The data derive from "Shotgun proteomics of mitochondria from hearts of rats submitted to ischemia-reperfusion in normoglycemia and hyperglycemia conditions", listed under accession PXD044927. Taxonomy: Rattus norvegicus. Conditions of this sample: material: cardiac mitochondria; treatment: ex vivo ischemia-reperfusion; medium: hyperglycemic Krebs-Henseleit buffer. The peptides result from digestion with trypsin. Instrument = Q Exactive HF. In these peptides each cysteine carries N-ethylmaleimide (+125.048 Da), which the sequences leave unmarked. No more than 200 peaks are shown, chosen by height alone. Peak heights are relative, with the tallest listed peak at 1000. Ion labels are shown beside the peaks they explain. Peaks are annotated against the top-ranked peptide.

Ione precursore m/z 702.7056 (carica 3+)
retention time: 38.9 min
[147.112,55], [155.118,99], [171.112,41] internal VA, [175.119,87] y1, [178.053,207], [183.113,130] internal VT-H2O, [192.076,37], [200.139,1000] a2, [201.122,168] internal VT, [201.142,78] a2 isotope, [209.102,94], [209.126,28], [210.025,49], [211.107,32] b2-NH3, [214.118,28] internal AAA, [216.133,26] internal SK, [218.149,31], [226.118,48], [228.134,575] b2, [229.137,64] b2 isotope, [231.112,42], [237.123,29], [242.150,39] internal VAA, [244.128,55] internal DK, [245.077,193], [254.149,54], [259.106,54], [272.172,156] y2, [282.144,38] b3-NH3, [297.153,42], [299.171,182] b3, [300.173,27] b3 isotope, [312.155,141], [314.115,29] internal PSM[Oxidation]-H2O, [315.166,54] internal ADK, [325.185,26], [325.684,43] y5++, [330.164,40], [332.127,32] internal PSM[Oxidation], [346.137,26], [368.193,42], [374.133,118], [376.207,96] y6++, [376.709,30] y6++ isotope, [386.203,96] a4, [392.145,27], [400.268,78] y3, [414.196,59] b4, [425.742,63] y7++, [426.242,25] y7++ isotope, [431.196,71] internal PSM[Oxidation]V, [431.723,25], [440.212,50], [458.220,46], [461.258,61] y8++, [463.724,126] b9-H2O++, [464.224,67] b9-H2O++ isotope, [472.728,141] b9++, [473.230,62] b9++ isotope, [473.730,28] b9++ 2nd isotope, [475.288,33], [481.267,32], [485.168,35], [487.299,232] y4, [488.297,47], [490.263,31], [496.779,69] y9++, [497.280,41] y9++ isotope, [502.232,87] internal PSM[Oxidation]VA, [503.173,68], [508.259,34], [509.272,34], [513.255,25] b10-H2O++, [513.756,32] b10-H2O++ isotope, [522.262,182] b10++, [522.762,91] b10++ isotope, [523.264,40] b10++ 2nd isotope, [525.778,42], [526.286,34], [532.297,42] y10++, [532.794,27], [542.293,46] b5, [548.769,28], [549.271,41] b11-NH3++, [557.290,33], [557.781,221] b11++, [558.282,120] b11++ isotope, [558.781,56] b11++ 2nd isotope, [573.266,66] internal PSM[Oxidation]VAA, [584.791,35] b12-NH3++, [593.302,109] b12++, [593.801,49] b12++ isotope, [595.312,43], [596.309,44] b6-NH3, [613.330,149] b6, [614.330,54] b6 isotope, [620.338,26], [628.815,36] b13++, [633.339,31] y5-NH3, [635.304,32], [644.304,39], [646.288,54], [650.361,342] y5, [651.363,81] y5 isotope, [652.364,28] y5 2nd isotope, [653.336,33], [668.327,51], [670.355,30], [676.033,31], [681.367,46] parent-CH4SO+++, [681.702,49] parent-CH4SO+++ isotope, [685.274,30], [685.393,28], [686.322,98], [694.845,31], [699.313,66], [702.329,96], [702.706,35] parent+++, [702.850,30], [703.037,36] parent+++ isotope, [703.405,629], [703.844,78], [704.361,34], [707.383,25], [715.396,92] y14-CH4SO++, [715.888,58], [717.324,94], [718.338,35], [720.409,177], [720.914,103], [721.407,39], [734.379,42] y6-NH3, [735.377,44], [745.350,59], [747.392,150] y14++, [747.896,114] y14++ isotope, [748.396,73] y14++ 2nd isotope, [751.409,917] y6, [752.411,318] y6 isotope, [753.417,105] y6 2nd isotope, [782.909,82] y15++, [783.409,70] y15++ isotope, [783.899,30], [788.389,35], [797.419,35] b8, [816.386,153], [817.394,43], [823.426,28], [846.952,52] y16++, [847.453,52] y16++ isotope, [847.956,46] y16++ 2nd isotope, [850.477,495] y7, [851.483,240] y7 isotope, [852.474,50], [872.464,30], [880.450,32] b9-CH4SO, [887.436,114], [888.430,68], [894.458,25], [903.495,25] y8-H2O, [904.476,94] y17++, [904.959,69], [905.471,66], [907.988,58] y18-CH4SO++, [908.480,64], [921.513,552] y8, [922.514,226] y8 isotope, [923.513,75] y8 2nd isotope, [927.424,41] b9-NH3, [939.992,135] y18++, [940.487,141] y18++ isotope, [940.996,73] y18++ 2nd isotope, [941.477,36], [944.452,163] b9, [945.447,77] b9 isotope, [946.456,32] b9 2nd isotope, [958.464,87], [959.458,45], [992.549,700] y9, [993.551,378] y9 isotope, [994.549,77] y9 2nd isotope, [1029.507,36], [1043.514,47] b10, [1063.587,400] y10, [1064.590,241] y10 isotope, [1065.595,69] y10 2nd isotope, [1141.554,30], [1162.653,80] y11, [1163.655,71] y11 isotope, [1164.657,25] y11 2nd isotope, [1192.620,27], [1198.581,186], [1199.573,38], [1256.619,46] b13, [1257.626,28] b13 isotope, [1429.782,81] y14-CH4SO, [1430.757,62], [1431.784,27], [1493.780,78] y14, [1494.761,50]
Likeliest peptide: NLADKAPSM[Oxidation]VAAAVTYSKPR
Probability correct: 0.99
Close rivals: -
Formula: C91H152N26O29S; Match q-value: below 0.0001